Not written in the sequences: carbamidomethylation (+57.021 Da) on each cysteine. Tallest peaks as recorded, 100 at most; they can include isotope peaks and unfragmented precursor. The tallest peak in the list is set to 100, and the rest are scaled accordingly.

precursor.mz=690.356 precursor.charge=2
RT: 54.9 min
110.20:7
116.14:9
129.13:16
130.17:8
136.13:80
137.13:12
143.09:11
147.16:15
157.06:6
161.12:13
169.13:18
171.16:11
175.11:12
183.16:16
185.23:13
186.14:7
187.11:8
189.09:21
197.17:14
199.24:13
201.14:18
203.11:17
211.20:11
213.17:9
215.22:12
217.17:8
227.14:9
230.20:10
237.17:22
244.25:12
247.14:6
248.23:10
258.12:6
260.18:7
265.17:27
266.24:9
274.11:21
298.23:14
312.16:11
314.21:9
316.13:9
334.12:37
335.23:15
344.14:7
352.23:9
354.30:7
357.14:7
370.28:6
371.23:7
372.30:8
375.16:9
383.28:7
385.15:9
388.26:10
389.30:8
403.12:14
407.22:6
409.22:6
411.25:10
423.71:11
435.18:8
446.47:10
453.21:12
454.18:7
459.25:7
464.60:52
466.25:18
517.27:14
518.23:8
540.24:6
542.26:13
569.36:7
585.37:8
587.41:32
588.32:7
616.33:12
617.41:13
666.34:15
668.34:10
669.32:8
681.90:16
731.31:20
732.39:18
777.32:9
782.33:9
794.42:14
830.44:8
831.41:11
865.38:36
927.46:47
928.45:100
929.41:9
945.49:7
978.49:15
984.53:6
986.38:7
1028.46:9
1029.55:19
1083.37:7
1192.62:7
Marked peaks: y1 = 147.16; y2 = 260.18; y3 = 388.26; y4 = 517.27; y5 = 616.33; y6 = 731.31; y7 = 830.44; y8 = 927.46; y8^2+ = 464.60; y9 = 1028.46; b2 = 189.09; b3 = 352.23; b4 = 453.21; y1-18 = 129.13; y3-18 = 370.28; y3-17 = 371.23; y10-18^2+ = 587.41; b2-18 = 171.16; b3-18 = 334.12; b4-18 = 435.18; a2 = 161.12; immonium Y = 136.13
Peptide call: STYTPVDVEQLK (0.99)
Modifications: none; Matched intensity: 32%; Bond coverage: 10 of 11; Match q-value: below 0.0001; Precursor neutral mass: 1378.697 Da

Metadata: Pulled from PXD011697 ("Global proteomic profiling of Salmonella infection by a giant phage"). Taxon: Salmonella phage SPN3US. Sample details: material: cells; medium: M9CA medium with glucose. Protein cleavage by trypsin. Measurements were performed with Orbitrap Fusion Lumos as the instrument. Fragment masses are of low resolution, good to about 0.5 m/z.